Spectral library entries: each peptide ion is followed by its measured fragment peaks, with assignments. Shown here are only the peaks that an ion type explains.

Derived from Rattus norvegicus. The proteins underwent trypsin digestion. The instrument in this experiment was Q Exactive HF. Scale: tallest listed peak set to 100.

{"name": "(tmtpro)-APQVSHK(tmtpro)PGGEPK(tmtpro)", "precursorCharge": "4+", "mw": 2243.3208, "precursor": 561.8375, "mz": [1869.086,1544.898,1457.872,1356.824,1328.829,1320.815,981.579,924.522,906.512,896.528,888.511,848.984,791.458,787.464,769.453,734.438,700.432,672.437,657.401,601.363,573.368,570.368,548.373,451.320,376.252,348.257,341.146,305.215,274.690,226.118,225.099,212.103,197.103,110.071], "intensity": [12,14,12,46,15,24,10,14,11,12,100,5,14,45,18,7,21,5,8,56,4,5,68,17,41,4,15,50,7,5,6,5,7,80], "ion": ["y12","y9","y8","b7","a7","y7","int. PQVSHK(tmtpro)","b6","b6-H2O","a6","y6","b11²⁺","y5","b5","b5-H2O","y4","b4","a4","int. SHK(tmtpro)","b3","a3","int. HK(tmtpro)","y2","y1","b1","a1","int. PGGE","cleaved tag","y2²⁺","int. PQ","int. SH","int. PGG","int. SH-CO","H immonium"]}
Certainty: almost certain

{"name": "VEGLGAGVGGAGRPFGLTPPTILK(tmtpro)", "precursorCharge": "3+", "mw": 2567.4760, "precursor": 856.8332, "mz": [2170.270,2113.249,2042.211,1985.189,1886.120,1868.106,1829.099,1701.043,1596.851,1578.842,1568.857,1495.806,1467.811,1081.578,1073.690,972.642,954.632,875.589,778.537,677.489,566.293,564.405,451.320,409.242,305.215,296.160,286.140,229.118,228.134,201.124,199.108,171.113,143.118,120.081], "intensity": [36,11,35,10,50,3,9,6,20,7,26,4,7,4,4,100,4,30,11,12,4,29,35,4,6,5,25,13,5,10,5,6,3,5], "ion": ["y20","y19","y18","y17","y16","y16-H2O","y15","y13","b18","b18-H2O","a18","b17","a17","b13","y7","y6","y6-H2O","y5","y4","y3","b7-H2O","y2","y1","int. LTPP","cleaved tag","int. TPP","b3","b2","int. GLG","a2","int. TP","int. GL","int. GL-CO","F immonium"]}
Certainty: almost certain